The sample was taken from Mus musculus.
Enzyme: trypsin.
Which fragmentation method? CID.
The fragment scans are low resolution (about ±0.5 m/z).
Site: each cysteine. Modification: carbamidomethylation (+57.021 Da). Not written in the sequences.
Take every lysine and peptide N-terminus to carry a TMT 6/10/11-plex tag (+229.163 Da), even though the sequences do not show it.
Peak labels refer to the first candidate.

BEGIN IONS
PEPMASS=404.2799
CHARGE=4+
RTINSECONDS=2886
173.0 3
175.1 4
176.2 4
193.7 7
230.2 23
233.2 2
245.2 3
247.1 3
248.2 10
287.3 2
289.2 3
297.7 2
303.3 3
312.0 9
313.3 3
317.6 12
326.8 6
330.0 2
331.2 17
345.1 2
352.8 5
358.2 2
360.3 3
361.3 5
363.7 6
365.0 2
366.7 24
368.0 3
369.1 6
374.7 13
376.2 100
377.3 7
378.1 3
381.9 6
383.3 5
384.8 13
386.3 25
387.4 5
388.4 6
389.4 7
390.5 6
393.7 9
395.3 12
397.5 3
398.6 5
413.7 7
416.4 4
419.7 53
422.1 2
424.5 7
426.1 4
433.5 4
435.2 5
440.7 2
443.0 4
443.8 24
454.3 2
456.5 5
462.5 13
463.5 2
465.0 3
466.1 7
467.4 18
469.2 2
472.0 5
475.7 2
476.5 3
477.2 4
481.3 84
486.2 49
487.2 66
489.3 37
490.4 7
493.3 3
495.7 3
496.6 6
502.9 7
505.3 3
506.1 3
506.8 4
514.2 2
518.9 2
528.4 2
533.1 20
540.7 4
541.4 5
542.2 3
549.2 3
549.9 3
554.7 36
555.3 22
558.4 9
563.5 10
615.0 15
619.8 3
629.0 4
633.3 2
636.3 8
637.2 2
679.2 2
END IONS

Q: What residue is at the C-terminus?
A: Lysine, i.e. K.

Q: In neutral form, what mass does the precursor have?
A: First m/z − 1.00728, then × 4: 1613.090 Da.

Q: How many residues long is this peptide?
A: Peptide length = 9 residues.

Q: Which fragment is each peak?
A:
376.2	y1
377.3	y1 M+1
384.8	b4++
386.3	b1
387.4	b1 M+1
489.3	y2
490.4	y2 M+1
558.4	y7++
563.5	b7++
615.0	y8++
636.3	y3
637.2	y3 M+1

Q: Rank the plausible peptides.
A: RIIRPIFLK, probability 98%